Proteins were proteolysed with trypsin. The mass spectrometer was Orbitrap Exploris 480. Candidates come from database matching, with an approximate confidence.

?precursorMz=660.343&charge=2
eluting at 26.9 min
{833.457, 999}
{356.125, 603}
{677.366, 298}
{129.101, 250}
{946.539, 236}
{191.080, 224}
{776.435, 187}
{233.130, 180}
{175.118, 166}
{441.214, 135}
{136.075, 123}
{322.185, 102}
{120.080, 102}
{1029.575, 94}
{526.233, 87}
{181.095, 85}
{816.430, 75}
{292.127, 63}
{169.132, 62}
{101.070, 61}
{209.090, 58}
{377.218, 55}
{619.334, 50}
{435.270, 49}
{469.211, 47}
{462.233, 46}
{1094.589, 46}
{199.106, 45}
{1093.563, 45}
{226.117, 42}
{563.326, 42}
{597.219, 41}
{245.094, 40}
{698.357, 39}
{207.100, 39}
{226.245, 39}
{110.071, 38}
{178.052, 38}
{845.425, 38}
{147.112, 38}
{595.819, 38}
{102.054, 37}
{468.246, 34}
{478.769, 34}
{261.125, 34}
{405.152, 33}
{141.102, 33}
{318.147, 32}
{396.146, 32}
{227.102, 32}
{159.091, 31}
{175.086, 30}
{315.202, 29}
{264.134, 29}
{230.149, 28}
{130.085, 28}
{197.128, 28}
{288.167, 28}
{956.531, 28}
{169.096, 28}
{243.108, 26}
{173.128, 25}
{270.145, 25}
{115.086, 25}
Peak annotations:
mz,ion
175.118,y1
322.185,y2
435.270,y3
563.326,y4
677.366,y5
776.435,y6
833.457,y7
946.539,y8
1093.563,y9
595.819,y10^2+
227.102,b2
816.430,y7-NH3
1029.575,y9-CH4SO
209.090,b2-H2O
356.125,b3-H2O
469.211,b4-H2O
526.233,b5-H2O
102.054,a1
199.106,a2
233.130,internal M(ox)I-CO
243.108,internal NQ
245.094,internal PM(ox)
261.125,internal M(ox)I
318.147,internal M(ox)IG
101.070,Imm-Q
120.080,Imm-F
Putative peptide: EPM(ox)IGVNQLFR [almost certain]
Molecular formula: C58H94N16O17S
Theoretical neutral mass: 1318.6704 Da
Explained intensity: 65%
Measured neutral mass: 1318.671 Da
Stretches of unproven order: none